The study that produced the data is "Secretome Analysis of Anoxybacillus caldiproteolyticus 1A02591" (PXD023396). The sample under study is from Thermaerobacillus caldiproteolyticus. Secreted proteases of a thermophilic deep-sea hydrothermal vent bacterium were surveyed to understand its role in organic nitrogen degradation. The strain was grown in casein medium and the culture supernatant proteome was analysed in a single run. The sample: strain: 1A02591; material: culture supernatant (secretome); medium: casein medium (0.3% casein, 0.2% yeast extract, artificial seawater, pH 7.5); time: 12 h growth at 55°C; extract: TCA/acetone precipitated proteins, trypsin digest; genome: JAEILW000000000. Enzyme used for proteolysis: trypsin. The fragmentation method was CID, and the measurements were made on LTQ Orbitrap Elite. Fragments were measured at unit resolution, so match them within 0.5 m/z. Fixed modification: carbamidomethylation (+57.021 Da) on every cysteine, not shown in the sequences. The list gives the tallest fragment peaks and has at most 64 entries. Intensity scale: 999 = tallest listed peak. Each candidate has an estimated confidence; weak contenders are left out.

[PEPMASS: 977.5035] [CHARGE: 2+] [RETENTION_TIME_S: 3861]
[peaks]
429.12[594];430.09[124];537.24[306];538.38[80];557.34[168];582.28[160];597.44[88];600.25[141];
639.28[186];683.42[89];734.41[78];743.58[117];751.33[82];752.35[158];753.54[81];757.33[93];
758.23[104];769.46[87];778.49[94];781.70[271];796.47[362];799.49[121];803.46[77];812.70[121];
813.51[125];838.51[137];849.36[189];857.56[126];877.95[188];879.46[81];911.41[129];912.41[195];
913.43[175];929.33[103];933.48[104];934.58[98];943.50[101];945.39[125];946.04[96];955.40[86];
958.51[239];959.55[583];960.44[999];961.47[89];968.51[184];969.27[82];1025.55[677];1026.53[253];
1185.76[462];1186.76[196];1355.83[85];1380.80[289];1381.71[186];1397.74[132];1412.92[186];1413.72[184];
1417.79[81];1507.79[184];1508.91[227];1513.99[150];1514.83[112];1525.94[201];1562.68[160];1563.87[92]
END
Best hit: QALQTGGLCPANWKPGQK 0.99
Modified residues: only the fixed ones
Chemical formula: C85H136N26O25S
Backbone bonds with an ion: 10 of 17
Neutral mass: 1952.992 Da
Termini: one end was not made by the enzyme
Peak labels: 429.12: y4 | 557.34: y5 | 743.58: y6 | 857.56: y7 | 1025.55: y9 | 1185.76: y10 | 1355.83: y12 | 1412.92: y13 | 1513.99: y14 | 877.95: y16 2+ | 769.46: b8 | 929.33: b9 | 1397.74: b13 | 1525.94: b14 | 582.28: b6-NH3 | 639.28: b7-NH3 | 751.33: b8-H2O | 752.35: b8-NH3 | 912.41: b9-NH3 | 1507.79: b14-H2O | 911.41: b9-H2O or y8-NH3 | 968.51: p-H2O 2+ | 430.09: y4 iso1 | 753.54: b8-NH3 iso1 | 1186.76: y10 iso1 | 1514.83: y14 iso1